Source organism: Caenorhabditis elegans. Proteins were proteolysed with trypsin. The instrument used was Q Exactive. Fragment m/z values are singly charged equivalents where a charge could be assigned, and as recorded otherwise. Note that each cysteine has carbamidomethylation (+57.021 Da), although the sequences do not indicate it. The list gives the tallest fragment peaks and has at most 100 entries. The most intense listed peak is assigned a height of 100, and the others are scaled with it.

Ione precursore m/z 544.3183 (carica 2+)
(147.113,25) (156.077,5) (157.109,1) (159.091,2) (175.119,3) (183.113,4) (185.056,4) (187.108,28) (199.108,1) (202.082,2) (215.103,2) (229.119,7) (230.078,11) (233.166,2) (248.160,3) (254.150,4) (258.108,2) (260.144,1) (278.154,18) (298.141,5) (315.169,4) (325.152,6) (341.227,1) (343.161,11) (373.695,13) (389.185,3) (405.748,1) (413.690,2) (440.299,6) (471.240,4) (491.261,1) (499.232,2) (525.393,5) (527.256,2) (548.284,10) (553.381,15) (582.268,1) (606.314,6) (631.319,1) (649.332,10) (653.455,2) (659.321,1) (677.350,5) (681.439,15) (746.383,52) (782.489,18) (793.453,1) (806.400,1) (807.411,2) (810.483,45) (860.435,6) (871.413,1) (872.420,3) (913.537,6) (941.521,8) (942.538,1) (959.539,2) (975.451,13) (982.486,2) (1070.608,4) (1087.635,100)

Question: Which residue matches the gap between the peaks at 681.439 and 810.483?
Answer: The gap is 129.044, which matches glutamate (E), residue mass 129.043.

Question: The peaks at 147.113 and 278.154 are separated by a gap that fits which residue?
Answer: The gap amounts to 131.041; the matching residue is methionine (M) at residue mass 131.040.

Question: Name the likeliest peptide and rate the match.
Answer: RLLGIQEMK - 99%

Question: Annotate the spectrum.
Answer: 1087.635 precursor; 810.483 b7; 147.113 y1; 278.154 y2; 782.489 a7; 553.381 b5; 681.439 b6; 941.521 b8; 440.299 b4; 389.185 y3-18; 405.748 b7(2+); 341.227 b6(2+); 631.319 y5-17; 260.144 y2-18; 793.453 b7-17

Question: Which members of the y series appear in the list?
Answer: y1 and y2.

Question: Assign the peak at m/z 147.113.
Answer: m/z 147.113 is identified as y1, representing the last residue (K), charge 1+.

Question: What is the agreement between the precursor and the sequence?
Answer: From the calculated m/z, 544.3183, an error of +0.1 ppm follows.

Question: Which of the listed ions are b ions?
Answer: b4, b5, b6, b7 and b8.